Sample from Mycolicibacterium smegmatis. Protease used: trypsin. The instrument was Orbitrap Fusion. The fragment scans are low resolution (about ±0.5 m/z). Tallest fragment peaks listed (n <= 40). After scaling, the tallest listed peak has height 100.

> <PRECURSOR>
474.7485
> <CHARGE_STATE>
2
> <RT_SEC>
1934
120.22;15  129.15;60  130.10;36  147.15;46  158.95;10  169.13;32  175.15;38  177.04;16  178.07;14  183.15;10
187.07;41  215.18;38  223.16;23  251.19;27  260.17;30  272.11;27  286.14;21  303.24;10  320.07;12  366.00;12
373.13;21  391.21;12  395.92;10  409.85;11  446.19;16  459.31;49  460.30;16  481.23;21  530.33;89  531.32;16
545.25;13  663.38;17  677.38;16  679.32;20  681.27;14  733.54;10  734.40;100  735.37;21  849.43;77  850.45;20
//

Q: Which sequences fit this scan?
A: VDGFAGVQR
Certainty: confident, 99%

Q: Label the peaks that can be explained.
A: {"y1 +R": 175.15, "y2 +Q": 303.24, "y4 +GV": 459.31, "y5 +A": 530.33, "y6 +F": 677.38, "y7 +G": 734.40, "y8 +D": 849.43, "b2 +VD": 215.18, "b3 +G": 272.11, "y2-17": 286.14, "a2": 187.07, "a4": 391.21, "Imm-F": 120.22, "y4 13C": 460.30, "y5 13C": 531.32, "y7 13C": 735.37, "y8 13C": 850.45}

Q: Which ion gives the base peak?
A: Assignment for m/z 734.40: y7, i.e. the last 7 residues (GFAGVQR), charge 1+.

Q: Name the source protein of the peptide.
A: Multifunctional 2-oxoglutarate metabolism enzyme (kgd, A0R2B1), residues 421 to 429.

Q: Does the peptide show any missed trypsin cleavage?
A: No.